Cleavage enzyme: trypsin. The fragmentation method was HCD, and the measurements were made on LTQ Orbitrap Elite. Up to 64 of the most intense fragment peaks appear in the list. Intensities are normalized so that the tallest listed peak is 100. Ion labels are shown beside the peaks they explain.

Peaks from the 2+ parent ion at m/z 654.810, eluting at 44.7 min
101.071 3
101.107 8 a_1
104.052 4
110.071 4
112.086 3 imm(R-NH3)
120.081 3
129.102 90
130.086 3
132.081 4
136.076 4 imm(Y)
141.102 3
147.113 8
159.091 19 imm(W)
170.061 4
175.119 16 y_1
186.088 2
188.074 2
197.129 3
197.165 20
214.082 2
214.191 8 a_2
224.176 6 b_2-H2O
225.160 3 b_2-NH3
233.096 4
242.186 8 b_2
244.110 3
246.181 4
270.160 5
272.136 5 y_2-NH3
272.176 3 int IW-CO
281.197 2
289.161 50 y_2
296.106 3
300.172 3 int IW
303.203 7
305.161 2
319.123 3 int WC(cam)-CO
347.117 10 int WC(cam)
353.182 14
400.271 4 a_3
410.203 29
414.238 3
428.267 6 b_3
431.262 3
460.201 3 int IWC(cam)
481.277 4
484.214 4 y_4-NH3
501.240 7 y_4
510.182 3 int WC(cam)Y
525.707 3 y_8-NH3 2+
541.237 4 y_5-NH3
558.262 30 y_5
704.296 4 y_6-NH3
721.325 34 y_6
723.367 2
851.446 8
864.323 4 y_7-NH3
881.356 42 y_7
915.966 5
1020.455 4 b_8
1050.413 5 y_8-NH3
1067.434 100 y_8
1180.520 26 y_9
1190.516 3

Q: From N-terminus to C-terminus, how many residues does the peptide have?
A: Number of residues: 10.

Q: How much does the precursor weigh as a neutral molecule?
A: Applying (m/z − 1.00728) × 2 yields 1307.605 Da.

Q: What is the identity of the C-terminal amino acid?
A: Arginine, symbol R.

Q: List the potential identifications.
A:
1. KIWC(cam)YGPDNR: very strong

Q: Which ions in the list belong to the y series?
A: y1, y2, y4, y5, y6, y7, y8 and y9.

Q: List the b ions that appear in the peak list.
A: b2, b3 and b8.

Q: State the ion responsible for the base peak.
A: What appears at m/z 1067.434 is y_8, namely the last 8 residues (WCYGPDNR), charge 1+.

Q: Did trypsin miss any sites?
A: After K1; 1 in total.